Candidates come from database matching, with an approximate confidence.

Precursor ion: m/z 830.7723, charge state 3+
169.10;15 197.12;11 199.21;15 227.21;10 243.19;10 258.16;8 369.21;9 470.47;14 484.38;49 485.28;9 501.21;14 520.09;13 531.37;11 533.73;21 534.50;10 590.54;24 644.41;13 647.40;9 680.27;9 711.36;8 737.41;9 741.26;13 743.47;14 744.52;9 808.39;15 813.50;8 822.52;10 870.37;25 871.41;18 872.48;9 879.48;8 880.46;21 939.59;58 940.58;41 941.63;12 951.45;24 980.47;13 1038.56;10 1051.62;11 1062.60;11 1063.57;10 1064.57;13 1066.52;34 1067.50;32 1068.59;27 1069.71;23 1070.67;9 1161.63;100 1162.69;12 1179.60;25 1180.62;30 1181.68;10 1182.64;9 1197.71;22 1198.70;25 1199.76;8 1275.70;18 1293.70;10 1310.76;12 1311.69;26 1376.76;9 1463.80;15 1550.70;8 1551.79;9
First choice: AWRDPDEPVLLEEPVVLALAEK selected as M+1
Posterior probability: 30%
Marked peaks:
470.47: y9^2
484.38: b8^2
531.37: y5
533.73: b9^2
590.54: b10^2 or y11-H2O^2
644.41: y6
711.36: b12^2
741.26: b6
743.47: y7
870.37: b7
939.59: y9
940.58: y9 13C
1038.56: y19^2
1051.62: y10-NH3
1066.52: b9
1068.59: y10
1069.71: y10 13C
1161.63: b10-H2O
1162.69: b10-H2O 13C
1179.60: b10
1180.62: y11-NH3
1181.68: y11-NH3 13C
1197.71: y11
1293.70: y12-NH3
1310.76: y12
1550.70: b13
1551.79: b13 13C

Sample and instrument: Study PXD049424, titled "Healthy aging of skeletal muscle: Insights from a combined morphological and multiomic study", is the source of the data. The sample analysed here came from Homo sapiens. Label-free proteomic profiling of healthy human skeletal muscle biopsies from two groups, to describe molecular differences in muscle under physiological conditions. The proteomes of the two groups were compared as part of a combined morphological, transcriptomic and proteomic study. Sample details: material: skeletal muscle biopsy; clinical group: healthy (no neuromuscular disorder); extract: whole tissue protein lysate, tryptic digest. The protein sample was treated with trypsin for digestion. Which instrument and fragmentation? Orbitrap Fusion Lumos and HCD. Low-resolution MS/MS; allow 0.5 m/z on fragment masses.